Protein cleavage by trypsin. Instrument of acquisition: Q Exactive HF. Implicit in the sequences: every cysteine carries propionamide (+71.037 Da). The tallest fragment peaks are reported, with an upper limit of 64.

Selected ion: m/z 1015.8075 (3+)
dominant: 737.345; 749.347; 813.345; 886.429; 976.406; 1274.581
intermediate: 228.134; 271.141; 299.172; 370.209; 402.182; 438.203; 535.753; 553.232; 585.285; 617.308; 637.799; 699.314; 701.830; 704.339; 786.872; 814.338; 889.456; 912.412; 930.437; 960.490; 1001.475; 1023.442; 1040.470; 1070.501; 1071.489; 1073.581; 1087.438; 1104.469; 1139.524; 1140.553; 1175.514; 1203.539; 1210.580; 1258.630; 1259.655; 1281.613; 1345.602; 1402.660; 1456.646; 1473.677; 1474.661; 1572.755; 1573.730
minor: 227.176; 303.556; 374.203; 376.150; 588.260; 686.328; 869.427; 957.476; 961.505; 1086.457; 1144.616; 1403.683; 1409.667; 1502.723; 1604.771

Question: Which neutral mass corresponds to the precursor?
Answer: The expression (m/z − 1.00728) × 3 evaluates to 3044.401 Da.

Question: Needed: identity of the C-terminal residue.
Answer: Lysine, written K.

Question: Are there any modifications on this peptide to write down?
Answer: Affirmative: oxidation on M24.

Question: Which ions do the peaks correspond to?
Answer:
internal-VQ: 228.134
internal-QAA: 271.141
internal-VQA: 299.172
internal-AVQA: 370.209
y4-CH4SO: 374.203
internal-PYD: 376.150
internal-CVQ: 402.182
y4: 438.203
y5: 553.232
b5: 617.308
y11(2+): 637.799
b6-H2O: 686.328
internal-PEACVQ: 699.314
b6: 704.339
y13(2+): 737.345
y7-CH4SO: 749.347
y14(2+): 786.872
y7: 813.345
y16(2+): 886.429
b8-H2O: 912.412
b8: 930.437
y8: 976.406
b9: 1001.475
y9-CH4SO: 1040.470
y9-H2O: 1086.457
y9-NH3: 1087.438
y9: 1104.469
b10: 1175.514
y10: 1203.539
y11-CH4SO: 1210.580
b11: 1274.581
y12-CH4SO: 1281.613
y12: 1345.602
b12: 1402.660
y13-CH4SO: 1409.667
b13-NH3: 1456.646
b13: 1473.677
b14: 1572.755

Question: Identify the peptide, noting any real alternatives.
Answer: YPGWLSPEACVQAVQAAVQYPYDM(ox)GSK
Assignment confidence: very high, 99%
Alternatives: nothing close

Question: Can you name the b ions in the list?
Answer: b5, b6, b8, b9, b10, b11, b12, b13 and b14.